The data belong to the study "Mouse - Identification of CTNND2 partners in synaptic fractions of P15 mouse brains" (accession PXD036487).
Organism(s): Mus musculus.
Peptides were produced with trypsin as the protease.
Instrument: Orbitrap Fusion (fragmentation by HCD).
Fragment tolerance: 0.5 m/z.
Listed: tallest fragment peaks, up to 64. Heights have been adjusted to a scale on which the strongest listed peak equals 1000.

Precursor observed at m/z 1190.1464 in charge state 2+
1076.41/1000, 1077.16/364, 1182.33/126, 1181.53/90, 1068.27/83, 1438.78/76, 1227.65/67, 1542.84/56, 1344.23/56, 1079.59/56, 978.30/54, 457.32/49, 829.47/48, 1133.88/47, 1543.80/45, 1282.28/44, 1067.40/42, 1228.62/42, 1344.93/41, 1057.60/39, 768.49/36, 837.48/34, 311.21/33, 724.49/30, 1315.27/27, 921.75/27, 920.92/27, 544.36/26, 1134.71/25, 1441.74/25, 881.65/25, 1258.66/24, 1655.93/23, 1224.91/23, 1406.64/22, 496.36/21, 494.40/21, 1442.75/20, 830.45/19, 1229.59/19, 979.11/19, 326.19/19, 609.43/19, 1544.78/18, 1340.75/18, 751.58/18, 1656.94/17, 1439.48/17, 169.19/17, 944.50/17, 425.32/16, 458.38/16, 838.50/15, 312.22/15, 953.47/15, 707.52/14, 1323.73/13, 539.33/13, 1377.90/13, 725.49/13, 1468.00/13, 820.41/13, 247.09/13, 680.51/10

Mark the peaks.
y4 at 457.32; y5 +S at 544.36; y7 +RE at 829.47; y8 +D at 944.50; y9 +L at 1057.60; y11 +AV at 1227.65; y13 +TI at 1441.74; y14 +T at 1542.84; y15 +I at 1655.93; y18++ +NGQ at 978.30; y20++ +PV at 1076.41; y21++ +D at 1133.88; b3 +IDP at 326.19; b4 +V at 425.32; b5 +N at 539.33; b7 +GQ at 724.49; b8 +I at 837.48; b8-NH3 at 820.41; y4 M+1 at 458.38; b7 M+1 at 725.49; y7 M+1 at 830.45; b8 M+1 at 838.50; y11 M+1 at 1228.62; y13 M+1 at 1442.75; y14 M+1 at 1543.80; y15 M+1 at 1656.94

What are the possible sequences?
1. IDPVNGQITTIAVLDRESPNVK, probability 99%

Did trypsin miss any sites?
No cut occurred after R16, so the count is 1.

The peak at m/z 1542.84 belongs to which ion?
m/z 1542.84: y14, the last 14 residues (TTIAVLDRESPNVK), charge 1+.

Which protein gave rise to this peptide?
Cadherin-2 (Cdh2, P15116), residues 546 to 567.